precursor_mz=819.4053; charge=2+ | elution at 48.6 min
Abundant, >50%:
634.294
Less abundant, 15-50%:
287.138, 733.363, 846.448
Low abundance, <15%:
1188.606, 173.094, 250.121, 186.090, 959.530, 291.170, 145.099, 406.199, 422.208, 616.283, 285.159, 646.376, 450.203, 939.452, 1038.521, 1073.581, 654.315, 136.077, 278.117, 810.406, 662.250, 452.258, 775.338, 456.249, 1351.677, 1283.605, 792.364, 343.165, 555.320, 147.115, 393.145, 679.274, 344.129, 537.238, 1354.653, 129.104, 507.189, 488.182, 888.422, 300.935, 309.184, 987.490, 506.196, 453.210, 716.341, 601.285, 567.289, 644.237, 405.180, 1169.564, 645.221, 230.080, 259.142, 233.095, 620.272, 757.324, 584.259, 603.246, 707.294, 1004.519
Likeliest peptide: TANYN(deam)NILVPMDGSK 0.95
Mods: deamidation on N5 | Chemical formula: C70H112N18O25S | Calculated monoisotopic mass: 1636.7767 Da | Precursor error: +11.8 ppm | Protein: Universal stress protein (KII88_08655, A0AB35G1F1) | Protein positions: 2-16 | Taxon: Leuconostoc gelidum | Observed mass: 1636.796 Da
What each peak is: y(6) = 634.294; b(3) = 287.138; y(7) = 733.363; y(8) = 846.448; y(11) = 1188.606; b(2) = 173.094; internal NY-CO = 250.121; internal AN = 186.090; y(9) = 959.530; y(3) = 291.170; a(2) = 145.099; y(4) = 406.199; a(4) = 422.208; y(6)-H2O = 616.283; b(4) = 450.203; y(10) = 1073.581; immonium Y = 136.077; internal NY = 278.117; p-H2O++ = 810.406; b(6)-NH3 = 662.250; b(7)-NH3 = 775.338; internal N(deam)NIL = 456.249; y(12) = 1351.677; b(7) = 792.364; internal N(deam)NI = 343.165; y(1) = 147.115; internal NYN(deam) = 393.145; b(6) = 679.274; internal PMD = 344.129; y(5) = 537.238; y(1)-H2O = 129.104; internal NYN(deam)N = 507.189; b(8)-NH3 = 888.422; b(9)-NH3 = 987.490; y(7)-NH3 = 716.341; internal N(deam)N = 230.080; a(3) = 259.142; b(9) = 1004.519

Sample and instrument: Recorded for this sample: material: bacterial cells; medium: meat simulation medium; time: exponential growth phase. Digestion protease: trypsin. The fragmentation method was HCD, and the measurements were made on Q Exactive HF-X.